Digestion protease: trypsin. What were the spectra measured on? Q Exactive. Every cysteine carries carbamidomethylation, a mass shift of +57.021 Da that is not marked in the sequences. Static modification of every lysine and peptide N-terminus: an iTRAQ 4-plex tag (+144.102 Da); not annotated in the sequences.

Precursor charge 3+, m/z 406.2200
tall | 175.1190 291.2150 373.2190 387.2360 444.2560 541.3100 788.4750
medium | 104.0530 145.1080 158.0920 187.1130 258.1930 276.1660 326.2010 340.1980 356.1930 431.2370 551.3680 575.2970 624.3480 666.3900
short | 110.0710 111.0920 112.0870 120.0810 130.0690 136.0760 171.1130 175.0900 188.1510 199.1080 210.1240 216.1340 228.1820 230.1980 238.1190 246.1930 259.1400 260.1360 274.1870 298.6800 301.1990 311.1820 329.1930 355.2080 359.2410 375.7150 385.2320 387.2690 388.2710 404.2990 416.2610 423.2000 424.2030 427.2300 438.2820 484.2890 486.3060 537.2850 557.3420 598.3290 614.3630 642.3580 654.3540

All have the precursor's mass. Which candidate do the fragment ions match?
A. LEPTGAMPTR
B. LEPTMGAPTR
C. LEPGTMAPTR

The answer is C, LEPGTMAPTR. b and y ions matched to peaks: 9 for A, 8 for B and 11 for C.

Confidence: 99%
Identified fragments: 373.2190 (y3), 387.2360 (b2), 175.1190 (y1), 444.2560 (y4), 541.3100 (b4), 145.1080 (tag ion), 624.3480 (b5-H2O), 276.1660 (y2), 575.2970 (y5), 258.1930 (b1), 187.1130 (y3++), 356.1930 (y3-NH3), 104.0530 (immonium M), 158.0920 (y1-NH3), 259.1400 (y2-NH3), 359.2410 (a2), 230.1980 (a1), 171.1130 (int PT-CO), 427.2300 (y4-NH3), 642.3580 (b5), 484.2890 (b3), 199.1080 (int PT), 355.2080 (y3-H2O), 614.3630 (a5), 112.0870 (immonium R-NH3)